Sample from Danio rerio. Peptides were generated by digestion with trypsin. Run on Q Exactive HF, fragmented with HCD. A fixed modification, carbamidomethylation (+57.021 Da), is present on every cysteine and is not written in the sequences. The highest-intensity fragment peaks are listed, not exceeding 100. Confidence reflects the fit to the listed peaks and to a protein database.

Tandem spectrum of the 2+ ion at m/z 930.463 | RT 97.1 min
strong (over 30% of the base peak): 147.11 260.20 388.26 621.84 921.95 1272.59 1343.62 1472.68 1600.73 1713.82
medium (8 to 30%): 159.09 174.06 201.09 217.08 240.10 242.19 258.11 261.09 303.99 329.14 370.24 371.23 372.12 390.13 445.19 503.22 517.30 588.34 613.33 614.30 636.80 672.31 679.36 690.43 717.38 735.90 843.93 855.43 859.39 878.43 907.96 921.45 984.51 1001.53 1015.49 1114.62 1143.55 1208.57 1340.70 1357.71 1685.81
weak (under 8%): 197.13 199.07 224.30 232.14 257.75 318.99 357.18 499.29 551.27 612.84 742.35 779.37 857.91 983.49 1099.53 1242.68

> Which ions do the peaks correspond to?
147.11,y1 +K
260.20,y2 +L
388.26,y3 +Q
517.30,y4 +E
588.34,y5 +A
717.38,y6 +E
1001.53,y8 +RQ
1114.62,y9 +L
1242.68,y10 +Q
621.84,y10++
1357.71,y11 +D
679.36,y11++
735.90,y12++ +L
843.93,y14++ +SE
174.06,b1 +(+42.01)-M
261.09,b2 +S
390.13,b3 +E
503.22,b4 +L
859.39,b7 +DQL
1015.49,b8 +R
1143.55,b9 +Q
1272.59,b10 +E
636.80,b10++
1343.62,b11 +A
672.31,b11++
1472.68,b12 +E
1600.73,b13 +Q
1713.82,b14 +L
242.19,y2-H2O
370.24,y3-H2O
371.23,y3-NH3
499.29,y4-H2O
984.51,y8-NH3
612.84,y10-H2O++
613.33,y10-NH3++
1340.70,y11-NH3
372.12,b3-H2O
1685.81,a14
921.45,precursor-H2O++
921.95,precursor-NH3++
201.09,EA internal
217.08,SE internal
240.10,QE-H2O internal
258.11,QE internal
329.14,QEA internal
357.18,LDQ internal
445.19,SELD internal

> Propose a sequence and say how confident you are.
(+42.01)-MSELDQLRQEAEQLK 0.99

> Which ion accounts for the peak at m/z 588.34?
At m/z 588.34: y5, corresponding to the last 5 residues (AEQLK), charge 1+.

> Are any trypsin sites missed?
The sequence shows 1: after R8.